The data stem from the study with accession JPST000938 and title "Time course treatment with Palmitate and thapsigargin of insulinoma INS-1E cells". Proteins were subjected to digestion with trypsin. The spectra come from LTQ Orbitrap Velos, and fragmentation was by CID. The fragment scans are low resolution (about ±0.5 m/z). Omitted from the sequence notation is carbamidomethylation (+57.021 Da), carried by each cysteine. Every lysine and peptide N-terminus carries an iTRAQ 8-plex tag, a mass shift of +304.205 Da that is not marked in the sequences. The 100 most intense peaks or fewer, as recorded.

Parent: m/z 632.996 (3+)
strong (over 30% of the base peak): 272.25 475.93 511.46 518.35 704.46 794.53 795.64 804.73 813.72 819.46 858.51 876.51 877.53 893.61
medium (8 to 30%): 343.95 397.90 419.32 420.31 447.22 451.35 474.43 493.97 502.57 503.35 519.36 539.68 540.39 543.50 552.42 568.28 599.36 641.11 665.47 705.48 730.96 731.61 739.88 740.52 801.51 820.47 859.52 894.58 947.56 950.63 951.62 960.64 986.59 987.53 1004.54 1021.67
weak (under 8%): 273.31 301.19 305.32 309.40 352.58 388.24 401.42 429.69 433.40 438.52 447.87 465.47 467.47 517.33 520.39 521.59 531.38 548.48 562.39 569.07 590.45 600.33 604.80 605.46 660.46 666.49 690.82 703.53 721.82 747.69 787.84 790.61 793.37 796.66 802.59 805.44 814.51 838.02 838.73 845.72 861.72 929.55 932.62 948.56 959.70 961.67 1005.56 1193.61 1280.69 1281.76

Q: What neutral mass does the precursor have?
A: 1895.966 Da, obtained as 3 × (m/z − 1.00728).

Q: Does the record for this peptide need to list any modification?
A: No, none.

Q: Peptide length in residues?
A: A total of 15 residues.

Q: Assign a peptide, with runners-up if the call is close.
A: NVFEVGAGDSPTFPR, 0.99

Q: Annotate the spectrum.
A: b6^2 (475.93), b13-18^2 (804.73), b4 (794.53), y8 (876.51), b7^2 (511.46), b13^2 (813.72), y2 (272.25), b4 iso1 (795.64), y7 (819.46), b2 (518.35), b5 (893.61), y8 iso1 (877.53), y6 (704.46), b6 (950.63), b10^2 (641.11), y3 or b1 (419.32), b5 iso1 (894.58), b7-18^2 or y10^2 (502.57), y7 iso1 (820.47), y10-18 (986.59), b4^2 (397.90), y6 iso1 (705.48), y10-18^2 (493.97), b3 (665.47), b12-18^2 or y14-18^2 (730.96), y11^2 (552.42), y10 (1004.54), y11-18^2 (543.50), y5-18 (599.36), b7 (1021.67), y7-18 (801.51), y10-18 iso1 (987.53), b2 iso1 (519.36), b6 iso1 (951.62), y14^2 or b12^2 (739.88), y9^2 (474.43), y9 (947.56), y10 iso1 (1005.56), b10 (1280.69), y7-18 iso1 (802.59), b6-18 (932.62), y9-18 (929.55), y5-18 iso1 (600.33), b9 (1193.61), b10 iso1 (1281.76), b3 iso1 (666.49)

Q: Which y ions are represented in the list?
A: y2, y6, y7, y8, y9, y10 and y11.

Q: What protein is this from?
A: Mitogen-activated protein kinase kinase kinase 11 (Map3k11, Q66HA1, Rattus norvegicus), residues 516 to 530.

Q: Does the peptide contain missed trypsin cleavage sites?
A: Zero.

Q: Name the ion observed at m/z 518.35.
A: The peak at m/z 518.35 is b2: the first 2 residues (NV), charge 1+.